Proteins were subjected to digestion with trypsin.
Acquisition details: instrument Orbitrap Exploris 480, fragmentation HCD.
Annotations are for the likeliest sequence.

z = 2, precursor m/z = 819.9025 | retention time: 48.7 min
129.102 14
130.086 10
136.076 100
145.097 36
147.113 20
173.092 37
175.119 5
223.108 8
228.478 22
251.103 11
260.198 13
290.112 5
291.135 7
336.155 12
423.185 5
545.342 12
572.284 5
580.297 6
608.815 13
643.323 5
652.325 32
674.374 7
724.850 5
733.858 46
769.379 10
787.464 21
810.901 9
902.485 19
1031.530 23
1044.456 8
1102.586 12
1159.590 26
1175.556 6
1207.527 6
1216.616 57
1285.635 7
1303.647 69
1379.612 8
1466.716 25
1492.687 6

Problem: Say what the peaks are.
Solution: 129.102 = y1-H2O, 130.086 = y1-NH3, 136.076 = imm Y, 145.097 = a2, 147.113 = y1, 173.092 = b2, 223.108 = int(YS-CO), 251.103 = int(YS), 260.198 = y2, 336.155 = b3, 423.185 = b4, 545.342 = y4, 580.297 = y10++, 608.815 = y11++, 643.323 = y12-H2O++, 652.325 = y12++, 674.374 = y5, 724.850 = y13-H2O++, 733.858 = y13++, 769.379 = y14++, 787.464 = y6, 810.901 = parent-H2O++, 902.485 = y7, 1031.530 = y8, 1102.586 = y9, 1159.590 = y10, 1216.616 = y11, 1285.635 = y12-H2O, 1303.647 = y12, 1379.612 = b13, 1466.716 = y13, 1492.687 = b14

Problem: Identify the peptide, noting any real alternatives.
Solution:
1. TAYSGGAEDLERELK (prob. 0.99)

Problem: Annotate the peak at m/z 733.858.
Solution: Peak at m/z 733.858, assigned y13++: the last 13 residues (YSGGAEDLERELK), charge 2+.